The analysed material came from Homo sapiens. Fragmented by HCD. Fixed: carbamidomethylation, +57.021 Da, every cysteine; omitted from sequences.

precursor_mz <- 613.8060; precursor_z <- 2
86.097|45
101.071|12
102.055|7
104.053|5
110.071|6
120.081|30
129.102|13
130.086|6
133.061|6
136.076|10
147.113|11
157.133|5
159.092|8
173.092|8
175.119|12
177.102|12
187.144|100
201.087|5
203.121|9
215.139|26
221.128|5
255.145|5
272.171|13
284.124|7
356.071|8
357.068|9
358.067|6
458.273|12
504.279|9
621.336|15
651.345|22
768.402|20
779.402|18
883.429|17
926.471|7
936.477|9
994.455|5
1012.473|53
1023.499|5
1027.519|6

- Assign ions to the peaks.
  175.12 y1 +R; 272.17 y2 +P; 458.27 y4 +SV; 621.34 y5 +Y; 768.40 y6 +F; 883.43 y7 +D; 1012.47 y8 +E; 215.14 b2 +TI; 255.15 y2-NH3; 994.46 y8-H2O; 187.14 a2; 86.10 immonium L/I; 102.06 immonium E; 120.08 immonium F; 136.08 immonium Y

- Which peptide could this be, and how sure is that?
  TIEDFYSVPR (prob. 99%)

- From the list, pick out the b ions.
  b2.

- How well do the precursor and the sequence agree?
  Theory gives m/z 613.8062; the error is then -0.4 ppm.

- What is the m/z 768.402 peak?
  The annotation at m/z 768.402 is y6, which stands for the last 6 residues (FYSVPR), charge 1+.